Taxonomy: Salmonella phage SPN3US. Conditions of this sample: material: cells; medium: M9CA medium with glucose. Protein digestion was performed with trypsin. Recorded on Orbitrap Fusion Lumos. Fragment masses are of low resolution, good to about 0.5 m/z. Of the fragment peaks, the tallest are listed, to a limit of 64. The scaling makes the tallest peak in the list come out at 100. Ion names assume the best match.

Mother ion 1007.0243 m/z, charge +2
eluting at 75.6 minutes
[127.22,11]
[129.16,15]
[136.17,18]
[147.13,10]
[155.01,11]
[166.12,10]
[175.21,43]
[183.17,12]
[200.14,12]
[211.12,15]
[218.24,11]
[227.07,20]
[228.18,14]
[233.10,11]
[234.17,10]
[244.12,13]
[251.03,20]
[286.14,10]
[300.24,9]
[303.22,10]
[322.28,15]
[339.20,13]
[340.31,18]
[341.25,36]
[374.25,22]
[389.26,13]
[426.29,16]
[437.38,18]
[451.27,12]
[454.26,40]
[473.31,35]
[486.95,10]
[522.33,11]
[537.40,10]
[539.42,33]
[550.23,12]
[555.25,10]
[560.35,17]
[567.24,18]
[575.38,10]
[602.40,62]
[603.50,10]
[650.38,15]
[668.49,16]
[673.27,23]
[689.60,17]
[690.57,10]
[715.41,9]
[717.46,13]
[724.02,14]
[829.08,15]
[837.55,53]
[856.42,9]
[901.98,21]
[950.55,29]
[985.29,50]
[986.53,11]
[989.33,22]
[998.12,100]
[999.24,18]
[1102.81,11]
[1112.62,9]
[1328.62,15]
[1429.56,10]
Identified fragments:
- y1, 175.21
- y3, 303.22
- y4, 374.25
- y5, 473.31
- y6, 602.40
- y7, 717.46
- y9++, 486.95
- y10++, 560.35
- y13++, 724.02
- y15++, 837.55
- y16++, 901.98
- y17++, 950.55
- b2, 211.12
- b3, 340.31
- b4, 454.26
- b5, 567.24
- b6, 668.49
- b3-H2O, 322.28
- b6-H2O, 650.38
- a2, 183.17
- a4, 426.29
- a5, 539.42
- a10, 1112.62
- prec-H2O++, 998.12
- y6 isotope, 603.50
Leading candidate: LPENITPEFVRDEVAAGR (confidence 99%)
Modifications: none; Molecular formula: C88H141N25O29; Monoisotopic mass: 2012.0327 Da; Mass error: +0.7 ppm; Intensity explained: 53%; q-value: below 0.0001; Precursor neutral mass: 2012.034 Da; Order not shown by the fragments: P7-E8, V10-R11, A16-G17